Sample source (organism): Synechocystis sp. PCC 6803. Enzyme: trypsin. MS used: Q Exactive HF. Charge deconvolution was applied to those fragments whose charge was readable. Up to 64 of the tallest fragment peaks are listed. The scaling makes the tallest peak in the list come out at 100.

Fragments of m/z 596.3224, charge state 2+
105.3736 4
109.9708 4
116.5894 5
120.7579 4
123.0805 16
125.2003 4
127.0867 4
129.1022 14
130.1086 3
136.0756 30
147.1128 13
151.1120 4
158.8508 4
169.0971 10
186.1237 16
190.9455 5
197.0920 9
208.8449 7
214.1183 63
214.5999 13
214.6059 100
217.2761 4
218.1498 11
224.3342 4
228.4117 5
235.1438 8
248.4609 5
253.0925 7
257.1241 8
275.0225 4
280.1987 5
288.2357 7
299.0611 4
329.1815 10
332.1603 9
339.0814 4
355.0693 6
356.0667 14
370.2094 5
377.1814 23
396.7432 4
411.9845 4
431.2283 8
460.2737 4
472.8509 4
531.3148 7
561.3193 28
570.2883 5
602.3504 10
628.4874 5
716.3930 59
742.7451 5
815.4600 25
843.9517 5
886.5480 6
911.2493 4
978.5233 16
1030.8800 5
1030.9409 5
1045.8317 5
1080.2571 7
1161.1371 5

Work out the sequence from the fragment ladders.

Charge 2+ and m/z 596.3224 put the neutral mass of the precursor at 1190.630 Da.

y ions in order from the C-terminus, measured from water plus a proton (19.018):
y1 147.1128: +128.0950 = K
y2 218.1498: +71.0370 = A
y4 460.2737: +242.1239 = a gap that may be E + L/I, or K + N (this step gives no order)
y5 531.3148: +71.0411 = A
y6 602.3504: +71.0356 = A
y7 716.3930: +114.0426 = N
y8 815.4600: +99.0670 = V
y9 978.5233: +163.0633 = Y
What remains between the final y ion and the whole peptide (MH+)? 213.11 = a gap that may be G + R, or N + V (this step gives no order)

The b ladder begins at 1.007 (a proton) and is read from the N-terminus:
b2 214.1183: +213.1110 = a gap that may be G + R, or N + V (this step gives no order)
b3 377.1814: +163.0631 = Y

What the steps support is <gap 213.1110>YVNAA<gap 242.1239>AK; they leave the rest open.

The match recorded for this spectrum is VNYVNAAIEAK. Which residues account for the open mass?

- VN: calculated 213.111, observed 213.1110
- IE: calculated 242.127, observed 242.1239
Total: 1190.630 Da calculated, 1190.630 Da from the precursor.

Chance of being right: 99%
Assignments: y1-18 129.1022, Y immonium 136.0756, y1 147.1128, a2 186.1237, b2-17 197.0920, b2 214.1183, y2 218.1498, internal NAA 257.1241, y3-18 329.1815, internal NAAI 370.2094, b3 377.1814, y4 460.2737, y5 531.3148, y6 602.3504, y7 716.3930, y8 815.4600, y9 978.5233